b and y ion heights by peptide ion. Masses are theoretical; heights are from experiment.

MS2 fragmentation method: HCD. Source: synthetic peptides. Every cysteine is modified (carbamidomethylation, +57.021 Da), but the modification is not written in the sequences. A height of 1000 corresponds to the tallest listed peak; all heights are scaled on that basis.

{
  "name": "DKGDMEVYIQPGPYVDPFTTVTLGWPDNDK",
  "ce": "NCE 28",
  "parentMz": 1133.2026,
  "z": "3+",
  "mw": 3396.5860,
  "peak_list": {"147.113": [28, "y1"],"244.129": [29, "b2"],"376.183": [89, "y3"],"416.178": [40, "b4"],"416.185": [40, "y7++"],"491.210": [41, "y4"],"526.242": [77, "b9++"],"588.262": [1000, "y5"],"590.271": [45, "b10++"],"676.261": [45, "b6"],"774.342": [178, "y6"],"775.329": [283, "b7"],"795.894": [26, "y14++"],"831.363": [418, "y7"],"938.392": [139, "b8"],"944.447": [149, "y8"],"1032.999": [31, "y18++"],"1045.495": [312, "y9"],"1051.476": [199, "b9"],"1110.036": [159, "y20++"],"1144.563": [111, "y10"],"1179.535": [355, "b10"],"1245.611": [79, "y11"],"1333.609": [61, "b12"],"1346.659": [63, "y12"],"1590.780": [147, "y14"],"1705.807": [90, "y15"],"1807.821": [33, "b16"]}
}

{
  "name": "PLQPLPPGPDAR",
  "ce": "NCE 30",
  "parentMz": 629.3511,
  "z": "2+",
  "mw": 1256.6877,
  "peak_list": {"175.119": [12, "y1"],"211.144": [196, "b2"],"246.156": [123, "y2"],"306.659": [4, "y6++"],"339.203": [521, "b3"],"355.185": [213, "y7++"],"411.727": [9, "y8++"],"436.255": [42, "b4"],"458.236": [10, "y4"],"460.253": [19, "y9++"],"524.283": [32, "y10++"],"549.340": [65, "b5"],"612.310": [72, "y6"],"646.392": [9, "b6"],"709.363": [447, "y7"],"822.447": [41, "y8"],"919.500": [1000, "y9"],"1012.546": [5, "b10"],"1047.558": [43, "y10"],"1160.642": [11, "y11"]}
}

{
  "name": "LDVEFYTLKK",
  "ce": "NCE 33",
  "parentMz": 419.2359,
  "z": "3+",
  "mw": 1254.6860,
  "peak_list": {"147.113": [478, "y1"],"229.118": [907, "b2"],"245.173": [46, "y4++"],"275.208": [563, "y2"],"326.705": [128, "y5++"],"328.187": [119, "b3"],"388.292": [382, "y3"],"400.239": [148, "y6++"],"457.229": [115, "b4"],"464.761": [104, "y7++"],"489.340": [774, "y4"],"514.295": [195, "y8++"],"571.808": [183, "y9++"],"652.403": [671, "y5"],"799.471": [1000, "y6"],"928.514": [939, "y7"]}
}

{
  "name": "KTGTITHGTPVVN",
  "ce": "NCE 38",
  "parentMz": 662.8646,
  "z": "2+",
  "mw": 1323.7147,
  "peak_list": {"133.061": [1000, "y1"],"230.150": [116, "b2"],"232.129": [722, "y2"],"287.171": [17, "b3"],"331.198": [32, "y3"],"362.193": [15, "y7++"],"370.208": [160, "b7++"],"388.219": [38, "b4"],"398.719": [268, "b8++"],"428.250": [343, "y4"],"449.243": [729, "b9++"],"497.769": [429, "b10++"],"501.303": [83, "b5"],"529.298": [64, "y5"],"547.304": [322, "b11++"],"596.838": [24, "b12++"],"602.351": [126, "b6"],"723.378": [74, "y7"],"739.410": [211, "b7"],"796.431": [162, "b8"],"824.426": [34, "y8"],"897.479": [653, "b9"],"937.510": [51, "y9"],"994.532": [27, "b10"],"1093.600": [227, "b11"],"1095.579": [35, "y11"],"1192.668": [31, "b12"],"1196.627": [26, "y12"]}
}